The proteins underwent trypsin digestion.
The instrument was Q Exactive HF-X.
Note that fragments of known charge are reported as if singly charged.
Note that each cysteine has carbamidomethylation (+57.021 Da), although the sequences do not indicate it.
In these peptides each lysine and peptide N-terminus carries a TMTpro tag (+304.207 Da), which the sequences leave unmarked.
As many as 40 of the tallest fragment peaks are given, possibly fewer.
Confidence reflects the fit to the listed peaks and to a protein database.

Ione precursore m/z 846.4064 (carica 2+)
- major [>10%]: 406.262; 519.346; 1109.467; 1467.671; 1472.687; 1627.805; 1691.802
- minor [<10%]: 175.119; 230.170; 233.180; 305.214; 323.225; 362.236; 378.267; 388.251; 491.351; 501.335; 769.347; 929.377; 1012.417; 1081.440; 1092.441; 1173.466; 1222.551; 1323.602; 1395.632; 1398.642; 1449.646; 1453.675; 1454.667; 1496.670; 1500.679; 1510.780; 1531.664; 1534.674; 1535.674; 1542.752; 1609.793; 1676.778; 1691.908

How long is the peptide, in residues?
Peptide length = 11 residues.

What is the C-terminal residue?
Residue: arginine (R).

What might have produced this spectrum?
{"TIPM[Oxidation]CSSQYER": "99%"}

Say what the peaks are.
y1 175.119 | intact tag 305.214 | a1 378.267 | b1 406.262 | a2 491.351 | b2-H2O 501.335 | b2 519.346 | y6 769.347 | y7 929.377 | y8-CH4SO 1012.417 | y9-CH4SO 1109.467 | y9 1173.466 | y10-CH4SO 1222.551 | b10-NH3 1500.679 | p 1691.802

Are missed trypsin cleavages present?
None present.

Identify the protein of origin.
carnitine O-palmitoyltransferase (CPT1A, A0A9F2KWN7), residues 299 to 309.

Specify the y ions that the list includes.
y1, y6, y7 and y9.

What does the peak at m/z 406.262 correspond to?
The identity of the m/z 406.262 peak is b1: the first residue (T), charge 1+.